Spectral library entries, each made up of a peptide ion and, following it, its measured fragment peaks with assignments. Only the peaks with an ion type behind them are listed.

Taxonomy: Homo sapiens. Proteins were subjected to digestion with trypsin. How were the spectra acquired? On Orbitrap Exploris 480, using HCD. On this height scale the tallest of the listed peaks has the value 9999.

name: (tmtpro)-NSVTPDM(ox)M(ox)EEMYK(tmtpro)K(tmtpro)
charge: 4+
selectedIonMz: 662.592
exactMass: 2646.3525
mz: [706.406, 506.290, 605.358, 451.320, 213.087, 419.258, 305.215, 577.363, 360.123, 523.846, 589.366, 653.888, 478.294, 442.315, 688.397, 918.485, 488.279, 718.409, 678.411, 587.348, 185.092, 296.124, 136.076, 277.085, 314.135, 507.157, 391.263, 263.070, 644.883]
intensity: [9999, 9933, 8811, 4693, 4085, 3669, 3274, 3254, 3196, 2870, 2622, 2072, 1980, 1848, 1748, 1518, 1499, 1411, 1347, 1248, 1245, 1136, 962, 612, 554, 509, 491, 465, 449]
assignment: ["b4", "b2", "b3", "y1", "internal-PD", "b1", "cleaved tag", "a3", "internal-PDM(ox)", "y3++", "y4++", "y5++", "a2", "y2++", "b4-H2O", "b6", "b2-H2O", "y6++", "a4", "b3-H2O", "internal-PD-CO", "internal-TPD-H2O", "immonium Y", "internal-M(ox)E", "internal-TPD", "internal-PDM(ox)M(ox)", "a1", "internal-DM(ox)", "y5-H2O++"]
Match probability: 99%

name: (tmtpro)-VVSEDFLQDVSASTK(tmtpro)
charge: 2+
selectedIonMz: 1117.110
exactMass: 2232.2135
mz: [404.283, 834.451, 503.351, 305.214, 376.288, 451.320, 981.521, 639.398, 797.468, 1094.606, 1337.692, 896.535, 552.368, 719.425, 710.437, 1011.566, 953.528, 120.081, 1139.621, 590.383, 1222.665, 1436.765, 691.429, 1122.602, 1066.613, 504.245, 701.415, 562.391, 479.177]
intensity: [9999, 6075, 5266, 4251, 4128, 3695, 3551, 3539, 3519, 2854, 2835, 2182, 2101, 1722, 1606, 1537, 1117, 986, 945, 931, 832, 648, 564, 536, 535, 490, 474, 406, 390]
assignment: ["b1", "b5", "b2", "cleaved tag", "a1", "y1", "b6", "y3", "y5", "b7", "b9", "y6", "y2", "b4", "y4", "y7", "a6", "immonium F", "y8", "b3", "b8", "b10", "a4", "y8-NH3", "a7", "internal-DFLQ", "b4-H2O", "a3", "internal-SEDF"]
Match probability: 99%

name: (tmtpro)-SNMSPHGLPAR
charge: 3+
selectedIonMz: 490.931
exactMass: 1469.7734
mz: [110.071, 175.119, 506.289, 513.314, 305.214, 747.426, 637.329, 326.181, 343.209, 235.119, 650.373, 325.691, 724.362, 609.337, 706.352, 158.093, 112.087, 392.246, 195.088, 207.124, 169.097, 834.459, 308.172, 478.294, 456.293, 479.740, 292.141, 696.369]
intensity: [9999, 5113, 4647, 3904, 3562, 2268, 1718, 1704, 1648, 1636, 1617, 1294, 1168, 1121, 1100, 1089, 989, 868, 754, 673, 602, 600, 581, 539, 467, 458, 448, 446]
assignment: ["immonium H", "y1", "b2", "y5", "cleaved tag", "y7", "b3", "y3-NH3", "y3", "internal-PH", "y6", "y6++", "b4", "a3", "b4-H2O", "y1-NH3", "immonium R-NH3", "b1", "internal-HG", "internal-PH-CO", "internal-PA", "y8", "internal-HGL", "a2", "y4", "b6++", "internal-PHG", "a4"]
Match probability: 99%

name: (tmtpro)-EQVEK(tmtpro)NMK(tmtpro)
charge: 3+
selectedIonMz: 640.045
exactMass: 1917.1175
mz: [305.214, 562.315, 434.257, 451.320, 790.426, 696.403, 661.384, 582.360, 406.262, 633.389, 534.320, 668.889, 564.856]
intensity: [9999, 9398, 8764, 7999, 6689, 5728, 5365, 5166, 2880, 2714, 1607, 1601, 1415]
assignment: ["cleaved tag", "b2", "b1", "y1", "b4", "y3", "b3", "y2", "a1", "a3", "a2", "b6++", "y4++"]
Match probability: 99%